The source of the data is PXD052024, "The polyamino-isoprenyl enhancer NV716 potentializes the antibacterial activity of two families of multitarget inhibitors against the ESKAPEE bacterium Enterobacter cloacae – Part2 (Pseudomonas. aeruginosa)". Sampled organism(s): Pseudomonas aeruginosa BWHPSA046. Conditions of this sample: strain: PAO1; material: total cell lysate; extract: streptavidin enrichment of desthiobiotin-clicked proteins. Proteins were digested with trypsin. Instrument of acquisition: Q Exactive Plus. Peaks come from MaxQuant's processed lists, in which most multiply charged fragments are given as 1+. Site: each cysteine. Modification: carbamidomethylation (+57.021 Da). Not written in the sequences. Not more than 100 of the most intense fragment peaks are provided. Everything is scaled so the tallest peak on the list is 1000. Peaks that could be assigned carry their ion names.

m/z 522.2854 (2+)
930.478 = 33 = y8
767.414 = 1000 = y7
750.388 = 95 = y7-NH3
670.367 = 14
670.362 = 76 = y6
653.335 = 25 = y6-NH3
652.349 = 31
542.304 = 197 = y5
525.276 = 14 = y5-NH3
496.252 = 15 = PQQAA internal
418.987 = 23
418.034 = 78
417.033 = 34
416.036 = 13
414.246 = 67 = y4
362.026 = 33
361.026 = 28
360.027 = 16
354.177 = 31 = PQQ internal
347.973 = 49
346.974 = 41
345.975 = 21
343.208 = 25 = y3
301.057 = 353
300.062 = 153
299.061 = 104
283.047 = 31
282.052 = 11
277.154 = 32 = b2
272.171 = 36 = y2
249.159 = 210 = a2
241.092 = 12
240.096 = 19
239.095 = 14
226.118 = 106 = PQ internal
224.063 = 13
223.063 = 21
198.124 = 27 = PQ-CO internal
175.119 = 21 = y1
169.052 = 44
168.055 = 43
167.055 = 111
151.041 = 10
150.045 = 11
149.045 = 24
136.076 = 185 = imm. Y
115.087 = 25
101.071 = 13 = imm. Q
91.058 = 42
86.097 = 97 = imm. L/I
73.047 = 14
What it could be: {"LYPQQAAPR": 0.99}
Elemental formula: C47H74N14O13
Theoretical neutral mass: 1042.5560 Da
Precursor mass error: +0.3 ppm
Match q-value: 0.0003
Order not fixed by the main ion series: none